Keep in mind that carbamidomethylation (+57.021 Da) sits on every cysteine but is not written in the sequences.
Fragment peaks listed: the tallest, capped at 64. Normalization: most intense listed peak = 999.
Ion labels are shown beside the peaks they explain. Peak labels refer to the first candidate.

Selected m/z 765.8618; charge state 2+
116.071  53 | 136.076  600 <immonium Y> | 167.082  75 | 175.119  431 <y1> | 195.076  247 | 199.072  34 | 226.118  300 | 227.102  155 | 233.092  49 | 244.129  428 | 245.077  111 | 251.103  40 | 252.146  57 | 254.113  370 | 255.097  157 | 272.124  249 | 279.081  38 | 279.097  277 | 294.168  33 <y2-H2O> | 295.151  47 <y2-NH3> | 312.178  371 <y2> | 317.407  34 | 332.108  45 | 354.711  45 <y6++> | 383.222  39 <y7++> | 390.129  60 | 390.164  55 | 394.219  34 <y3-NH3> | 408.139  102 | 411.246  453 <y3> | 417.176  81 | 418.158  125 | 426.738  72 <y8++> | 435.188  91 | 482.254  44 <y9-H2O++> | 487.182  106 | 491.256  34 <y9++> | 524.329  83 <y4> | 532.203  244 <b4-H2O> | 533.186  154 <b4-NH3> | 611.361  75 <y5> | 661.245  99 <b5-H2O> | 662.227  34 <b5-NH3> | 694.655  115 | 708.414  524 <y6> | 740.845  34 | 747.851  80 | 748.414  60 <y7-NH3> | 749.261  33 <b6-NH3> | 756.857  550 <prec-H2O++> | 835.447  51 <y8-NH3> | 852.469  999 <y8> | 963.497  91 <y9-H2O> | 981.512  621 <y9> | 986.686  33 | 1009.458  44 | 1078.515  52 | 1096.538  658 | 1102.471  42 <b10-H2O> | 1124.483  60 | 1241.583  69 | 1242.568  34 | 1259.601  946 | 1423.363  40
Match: QEYEESGPSIVHR 0.99
Modifications: none | Formula: C65H99N19O24 | Explained intensity: 52% | Bonds covered: 9 of 12 | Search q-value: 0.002 | Observed mass: 1529.709 Da | Residues whose order the peaks leave open: Q1-E4

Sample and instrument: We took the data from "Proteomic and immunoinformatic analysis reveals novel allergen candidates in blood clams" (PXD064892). Enzyme used for proteolysis: trypsin. The instrument in this experiment was Orbitrap Exploris 240.